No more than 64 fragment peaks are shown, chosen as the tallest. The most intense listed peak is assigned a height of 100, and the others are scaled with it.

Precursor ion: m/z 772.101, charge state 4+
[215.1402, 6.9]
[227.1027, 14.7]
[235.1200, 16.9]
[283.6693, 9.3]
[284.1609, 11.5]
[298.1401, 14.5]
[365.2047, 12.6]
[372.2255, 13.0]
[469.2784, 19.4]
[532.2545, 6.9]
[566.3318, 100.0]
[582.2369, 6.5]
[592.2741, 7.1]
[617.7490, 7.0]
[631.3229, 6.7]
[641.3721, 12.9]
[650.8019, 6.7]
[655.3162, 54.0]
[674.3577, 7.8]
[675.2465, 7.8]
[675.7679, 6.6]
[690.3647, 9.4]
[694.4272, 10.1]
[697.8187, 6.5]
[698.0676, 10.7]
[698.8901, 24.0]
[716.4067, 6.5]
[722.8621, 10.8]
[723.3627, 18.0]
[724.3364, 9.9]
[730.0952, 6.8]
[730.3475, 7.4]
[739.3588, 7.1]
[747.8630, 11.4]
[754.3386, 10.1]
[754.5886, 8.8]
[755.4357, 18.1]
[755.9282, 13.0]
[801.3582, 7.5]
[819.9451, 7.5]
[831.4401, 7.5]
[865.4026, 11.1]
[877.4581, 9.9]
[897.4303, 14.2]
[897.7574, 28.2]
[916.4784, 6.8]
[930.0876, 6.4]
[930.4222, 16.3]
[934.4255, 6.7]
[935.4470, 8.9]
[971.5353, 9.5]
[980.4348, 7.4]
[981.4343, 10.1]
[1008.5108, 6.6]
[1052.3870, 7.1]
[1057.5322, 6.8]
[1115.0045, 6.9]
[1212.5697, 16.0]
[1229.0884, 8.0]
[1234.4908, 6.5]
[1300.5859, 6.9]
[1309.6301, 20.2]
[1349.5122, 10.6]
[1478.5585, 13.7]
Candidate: APEPHVEEDDDDELDS(ph)KLNYKPPPQK
P(correct): 0.99
Chemical formula: C130H198N33O52P; Explained intensity: 50%; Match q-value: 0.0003; Precursor neutral mass: 3084.375 Da
Labelled peaks: 372.23 is y3; 469.28 is y4; 566.33 is y5; 283.67 is y5++; 694.43 is y6; 971.54 is y8; 690.36 is y11++; 930.09 is y23+++; 697.82 is y23++++; 754.34 is y25++++; 298.14 is b3; 532.25 is b5; 631.32 is b6; 1234.49 is b11; 617.75 is b11++; 1349.51 is b12; 1478.56 is b13; 980.43 is b25+++; 641.37 is y11-H3PO4++; 698.89 is y12-H3PO4++; 739.36 is y12-NH3++; 819.95 is y14-H3PO4++; 877.46 is y15-H3PO4++; 227.10 is int PE; 235.12 is int PH; 592.27 is int PHVEE; 698.07 is y23++++ M+1; 754.59 is y25++++ M+1; 930.42 is y23+++ M+1

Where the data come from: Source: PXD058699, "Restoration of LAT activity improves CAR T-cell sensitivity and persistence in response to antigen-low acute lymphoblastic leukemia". This sample is of Homo sapiens origin. The sample: strain: Jurkat (CD22BBz CAR clone) co-incubated with NALM6; material: cells; time: 15 min co-incubation; extract: phosphopeptides (TiO2 and Fe-NTA enrichment); fraction: high pH fraction 11. The enzyme used for digestion was trypsin. The spectra come from Q Exactive HF-X, and fragmentation was by HCD.